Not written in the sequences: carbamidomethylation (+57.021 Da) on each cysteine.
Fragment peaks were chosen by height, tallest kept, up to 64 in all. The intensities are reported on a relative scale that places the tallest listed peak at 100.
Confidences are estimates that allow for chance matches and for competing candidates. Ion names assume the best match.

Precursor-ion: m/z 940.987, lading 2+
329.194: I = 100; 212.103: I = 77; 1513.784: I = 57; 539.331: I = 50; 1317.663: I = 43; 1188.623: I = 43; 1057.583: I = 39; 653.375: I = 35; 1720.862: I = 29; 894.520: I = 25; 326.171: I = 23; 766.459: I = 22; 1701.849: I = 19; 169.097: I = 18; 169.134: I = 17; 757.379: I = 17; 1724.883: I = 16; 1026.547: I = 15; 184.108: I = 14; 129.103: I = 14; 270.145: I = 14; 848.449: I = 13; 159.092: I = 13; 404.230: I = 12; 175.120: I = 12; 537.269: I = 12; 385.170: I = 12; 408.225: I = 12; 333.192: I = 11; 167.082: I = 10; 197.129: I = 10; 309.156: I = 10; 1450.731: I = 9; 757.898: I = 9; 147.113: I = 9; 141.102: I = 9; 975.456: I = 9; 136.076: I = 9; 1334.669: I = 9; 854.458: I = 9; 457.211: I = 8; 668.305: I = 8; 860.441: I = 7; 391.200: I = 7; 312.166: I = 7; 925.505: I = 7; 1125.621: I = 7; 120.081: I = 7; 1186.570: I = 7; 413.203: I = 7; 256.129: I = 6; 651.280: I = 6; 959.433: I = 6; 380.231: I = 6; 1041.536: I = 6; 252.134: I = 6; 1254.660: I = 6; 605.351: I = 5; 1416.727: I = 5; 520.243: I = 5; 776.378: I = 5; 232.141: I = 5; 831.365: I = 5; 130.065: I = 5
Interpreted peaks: 129.103 [a2], 136.076 [immonium Y], 169.134 [internal-VP-CO], 175.120 [y1], 184.108 [internal-PN-CO], 197.129 [internal-VP], 212.103 [internal-PN], 232.141 [y2], 309.156 [internal-PNP], 312.166 [y3-NH3], 326.171 [internal-PVE], 329.194 [y3], 408.225 [internal-VPNP], 457.211 [internal-PVEM], 537.269 [internal-PNPVE], 539.331 [y5], 653.375 [y6], 668.305 [internal-PNPVEM], 766.459 [y7], 894.520 [y8], 1057.583 [y9], 1188.623 [y10], 1317.663 [y11], 1416.727 [y12], 1513.784 [y13], 1724.883 [y15]
Plausible peptides:
* GVPNPVEMYQLNPIPGR | very strong, 99%
Mods: none | Molecular formula: C84H133N23O24S | Calculated mass: 1879.9615 Da | Observed mass: 1879.959 Da | Order not fixed by the main ion series: G1-V2, P3-N4, P13-I14

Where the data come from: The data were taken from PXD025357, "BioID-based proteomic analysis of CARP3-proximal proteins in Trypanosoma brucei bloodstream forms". The origin of the sample is Trypanosoma brucei. Sample conditions: material: cells; time: bloodstream form. Protease: trypsin. The measurements were made on Q Exactive. The software merged each recognised isotope cluster into one peak at charge 1.